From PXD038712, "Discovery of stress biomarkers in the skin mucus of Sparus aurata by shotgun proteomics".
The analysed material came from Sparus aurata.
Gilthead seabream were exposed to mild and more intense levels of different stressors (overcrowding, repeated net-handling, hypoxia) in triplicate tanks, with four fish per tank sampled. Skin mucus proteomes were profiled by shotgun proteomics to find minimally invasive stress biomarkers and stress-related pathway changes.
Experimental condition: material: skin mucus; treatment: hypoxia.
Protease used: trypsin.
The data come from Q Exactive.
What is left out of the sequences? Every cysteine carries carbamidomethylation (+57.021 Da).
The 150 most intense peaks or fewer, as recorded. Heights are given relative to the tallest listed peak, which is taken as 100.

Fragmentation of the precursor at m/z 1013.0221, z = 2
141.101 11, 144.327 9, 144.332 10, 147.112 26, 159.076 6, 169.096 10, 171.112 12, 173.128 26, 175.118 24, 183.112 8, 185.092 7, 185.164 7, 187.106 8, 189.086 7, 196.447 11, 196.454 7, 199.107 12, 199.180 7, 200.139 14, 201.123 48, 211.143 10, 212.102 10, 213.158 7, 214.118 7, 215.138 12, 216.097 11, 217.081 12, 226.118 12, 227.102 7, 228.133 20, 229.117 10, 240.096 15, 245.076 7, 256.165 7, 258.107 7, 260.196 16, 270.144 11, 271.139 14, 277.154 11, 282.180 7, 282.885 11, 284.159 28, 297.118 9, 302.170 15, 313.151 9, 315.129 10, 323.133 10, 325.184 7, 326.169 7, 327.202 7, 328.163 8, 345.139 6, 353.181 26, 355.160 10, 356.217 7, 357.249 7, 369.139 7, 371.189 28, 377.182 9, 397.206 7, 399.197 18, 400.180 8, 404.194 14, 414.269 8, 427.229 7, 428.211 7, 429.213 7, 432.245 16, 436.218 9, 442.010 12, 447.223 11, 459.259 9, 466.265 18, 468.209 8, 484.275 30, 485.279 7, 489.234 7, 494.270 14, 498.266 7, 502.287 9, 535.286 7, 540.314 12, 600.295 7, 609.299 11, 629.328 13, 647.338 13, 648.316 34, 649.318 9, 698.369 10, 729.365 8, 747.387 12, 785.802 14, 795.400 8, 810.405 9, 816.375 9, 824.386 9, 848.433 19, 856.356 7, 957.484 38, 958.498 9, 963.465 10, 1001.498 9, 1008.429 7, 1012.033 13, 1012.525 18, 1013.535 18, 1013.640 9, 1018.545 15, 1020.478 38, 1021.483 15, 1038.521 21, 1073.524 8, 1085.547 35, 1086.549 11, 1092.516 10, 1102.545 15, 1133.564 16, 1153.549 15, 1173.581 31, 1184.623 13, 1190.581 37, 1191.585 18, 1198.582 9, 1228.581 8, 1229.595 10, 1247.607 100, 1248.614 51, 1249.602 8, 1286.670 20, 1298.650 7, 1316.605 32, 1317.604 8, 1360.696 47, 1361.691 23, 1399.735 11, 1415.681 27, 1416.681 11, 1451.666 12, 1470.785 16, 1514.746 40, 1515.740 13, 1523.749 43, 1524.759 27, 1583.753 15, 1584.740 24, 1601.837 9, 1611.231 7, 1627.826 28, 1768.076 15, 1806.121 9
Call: SISTLYIGGLGDTVTDGDLK
Posterior probability: 98%
Elemental formula: C88H145N21O33; Error: -0.8 ppm; Matched intensity: 37%; Cleavages seen: 14 of 19; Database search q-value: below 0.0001; Measured neutral mass: 2024.030 Da; Order not fixed by the main ion series: S1-I2, S3-L5, T15-D16, G17-D18
Interpreted peaks: 147.112 = y1, 173.128 = a2, 183.112 = b2-H2O, 201.123 = b2, 228.133 = internal IGG, 260.196 = y2, 270.144 = b3-H2O, 284.159 = internal IST-H2O, 302.170 = internal IST, 371.189 = b4-H2O, 432.245 = y4, 484.275 = b5-H2O, 485.279 = b5-H2O 13C, 502.287 = b5, 647.338 = b6-H2O, 648.316 = y6, 649.318 = y6 13C, 729.365 = y7-H2O, 747.387 = y7, 810.405 = y16-NH3^2, 848.433 = y8, 963.465 = y9, 1020.478 = y10, 1021.483 = y10 13C, 1133.564 = y11, 1190.581 = y12, 1191.585 = y12 13C, 1229.595 = y13-H2O, 1247.607 = y13, 1248.614 = y13 13C, 1360.696 = y14, 1361.691 = y14 13C, 1523.749 = y15, 1524.759 = y15 13C